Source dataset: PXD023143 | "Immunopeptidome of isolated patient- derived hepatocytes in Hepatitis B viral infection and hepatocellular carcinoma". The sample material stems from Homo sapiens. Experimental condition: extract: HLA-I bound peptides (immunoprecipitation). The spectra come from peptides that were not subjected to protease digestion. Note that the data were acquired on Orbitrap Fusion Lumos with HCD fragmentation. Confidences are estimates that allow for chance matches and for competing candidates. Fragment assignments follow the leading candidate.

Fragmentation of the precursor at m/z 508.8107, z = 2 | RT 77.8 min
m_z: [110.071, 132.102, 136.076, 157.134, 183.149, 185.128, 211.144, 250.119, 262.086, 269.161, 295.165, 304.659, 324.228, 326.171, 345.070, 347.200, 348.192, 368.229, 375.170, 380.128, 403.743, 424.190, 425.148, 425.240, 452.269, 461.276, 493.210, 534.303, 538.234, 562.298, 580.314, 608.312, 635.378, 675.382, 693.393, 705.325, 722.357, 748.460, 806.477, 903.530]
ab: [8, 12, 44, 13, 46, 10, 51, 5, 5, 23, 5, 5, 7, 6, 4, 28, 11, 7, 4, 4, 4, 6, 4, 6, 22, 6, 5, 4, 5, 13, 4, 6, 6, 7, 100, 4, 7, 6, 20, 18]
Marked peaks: 132.102: y1 +I, 269.161: y2 +H, 368.229: y3 +V, 693.393: y6 +PEV, 347.200: y6 2+, 806.477: y7 +L, 403.743: y7 2+, 903.530: y8 +P, 452.269: y8 2+, 211.144: b2 +IP, 324.228: b3 +L, 748.460: b7, 675.382: y6-H2O, 183.149: a2, 326.171: internal PEV, 425.240: internal PEVV, 562.298: internal PEVVH, 635.378: internal PLPEVV, 110.071: immonium H
Proposed sequence: IPLPEVVHI (0.99)
Mods: none | Elemental formula: C49H81N11O12 | Mass error: +0.2 ppm | Intensity explained: 70% | Cleavages seen: 6 of 8 | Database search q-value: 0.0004 | Measured neutral mass: 1015.607 Da | Stretches of unproven order: P4-V6